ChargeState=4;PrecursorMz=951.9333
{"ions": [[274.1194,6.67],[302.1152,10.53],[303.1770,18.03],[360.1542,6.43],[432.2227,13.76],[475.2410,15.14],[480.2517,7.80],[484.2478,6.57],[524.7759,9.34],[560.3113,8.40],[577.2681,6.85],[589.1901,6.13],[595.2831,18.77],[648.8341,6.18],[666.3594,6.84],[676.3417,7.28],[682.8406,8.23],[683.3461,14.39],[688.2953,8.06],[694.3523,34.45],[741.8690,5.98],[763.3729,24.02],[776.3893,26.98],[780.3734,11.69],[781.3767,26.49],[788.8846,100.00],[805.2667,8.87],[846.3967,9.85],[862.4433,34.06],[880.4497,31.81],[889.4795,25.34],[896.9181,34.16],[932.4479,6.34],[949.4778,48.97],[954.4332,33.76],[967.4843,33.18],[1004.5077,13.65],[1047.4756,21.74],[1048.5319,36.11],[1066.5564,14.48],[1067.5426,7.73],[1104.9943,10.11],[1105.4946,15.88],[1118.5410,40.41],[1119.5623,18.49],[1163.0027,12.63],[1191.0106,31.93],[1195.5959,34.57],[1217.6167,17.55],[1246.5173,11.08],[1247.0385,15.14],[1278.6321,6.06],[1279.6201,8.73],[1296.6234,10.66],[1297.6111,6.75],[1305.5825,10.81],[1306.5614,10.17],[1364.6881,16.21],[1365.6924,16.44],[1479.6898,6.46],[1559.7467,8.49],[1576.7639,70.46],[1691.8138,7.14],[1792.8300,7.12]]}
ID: SVVGHDVSVSVETQGDDWDTDPDFVNDISEKEQR (very strong)
Modifications: none; Formula: C160H242N44O64; Theoretical neutral mass: 3803.7034 Da; Precursor error: +0.2 ppm; Bond coverage: 26 of 33; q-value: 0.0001; Source protein: Hematopoietic lineage cell-specific protein (Hcls1, P49710); Organism: Mus musculus; Neutral mass: 3803.704 Da; Residues whose order the peaks leave open: S1-H5, G15-D16, S29-E30, Q33-R34
Matched peaks: 303.18 = y(2)+; 432.22 = y(3)+; 560.31 = y(4)+; 776.39 = y(6)+; 889.48 = y(7)+; 1004.51 = y(8)+; 1118.54 = y(9)+; 1217.62 = y(10)+; 1364.69 = y(11)+; 682.84 = y(11)++; 1479.69 = y(12)+; 1576.76 = y(13)+; 788.88 = y(13)++; 1691.81 = y(14)+; 846.40 = y(14)++; 1792.83 = y(15)+; 896.92 = y(15)++; 954.43 = y(16)++; 1047.48 = y(17)++; 1104.99 = y(18)++; 1191.01 = y(20)++; 1305.58 = y(22)++; 480.25 = b(5)+; 595.28 = b(6)+; 694.35 = b(7)+; 781.38 = b(8)+; 880.45 = b(9)+; 967.48 = b(10)+; 484.25 = b(10)++; 1066.56 = b(11)+; 1195.60 = b(12)+; 1296.62 = b(13)+; 648.83 = b(13)++; 1559.75 = y(13)-NH3+; 780.37 = y(13)-NH3++; 1246.52 = y(21)-NH3++; 577.27 = b(6)-H2O+; 676.34 = b(7)-H2O+; 763.37 = b(8)-H2O+; 862.44 = b(9)-H2O+; 949.48 = b(10)-H2O+; 475.24 = b(10)-H2O++; 1048.53 = b(11)-H2O+; 524.78 = b(11)-H2O++; 1278.63 = b(13)-H2O+; 666.36 = a(7)+; 274.12 = int DW-CO; 302.12 = int DW; 360.15 = int PDF; 688.30 = int PDFVND; 1105.49 = y(18)++ iso1; 1365.69 = y(11)+ iso1

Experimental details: Sample: Mus musculus. Protein cleavage by trypsin. The measurements used Orbitrap Exploris 480 as the mass spectrometer and HCD for fragmentation.